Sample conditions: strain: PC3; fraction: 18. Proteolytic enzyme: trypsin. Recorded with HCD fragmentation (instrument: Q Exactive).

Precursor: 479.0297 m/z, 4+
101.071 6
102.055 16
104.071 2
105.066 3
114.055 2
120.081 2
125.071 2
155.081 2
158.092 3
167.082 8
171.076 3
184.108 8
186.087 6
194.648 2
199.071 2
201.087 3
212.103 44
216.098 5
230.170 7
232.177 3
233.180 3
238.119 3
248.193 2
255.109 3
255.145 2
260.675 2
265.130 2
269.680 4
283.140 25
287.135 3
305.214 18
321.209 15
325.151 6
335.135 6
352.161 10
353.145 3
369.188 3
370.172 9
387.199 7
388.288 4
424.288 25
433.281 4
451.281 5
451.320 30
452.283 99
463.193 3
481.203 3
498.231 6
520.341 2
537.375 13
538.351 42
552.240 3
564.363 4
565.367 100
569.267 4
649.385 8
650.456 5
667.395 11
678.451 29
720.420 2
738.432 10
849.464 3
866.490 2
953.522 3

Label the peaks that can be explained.
b2 565.367 | b1 452.283 | int. PN 212.103 | y2 538.351 | y1 451.320 | b3 678.451 | a1 424.288 | int. PNA 283.140 | whole tag 305.214 | immonium E 102.055 | a2 537.375 | y3 667.395 | y4 738.432 | int. PNAS 370.172 | y3-H2O 649.385 | int. PN-CO 184.108 | immonium Q 101.071 | int. NA 186.087 | int. PNASQ 498.231 | int. SQ 216.098 | a3 650.456 | int. PNASQA 569.267 | y2++ 269.680 | int. ASQ 287.135 | int. AE 201.087 | y6 953.522 | int. NA-CO 158.092 | y5-NH3 849.464 | immonium F 120.081 | y4-H2O 720.420 | y5 866.490 | y2-H2O++ 260.675 | y2-H2O 520.341

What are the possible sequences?
[TMTpro]-FLIPNASQAESK[TMTpro] [very high, 99%]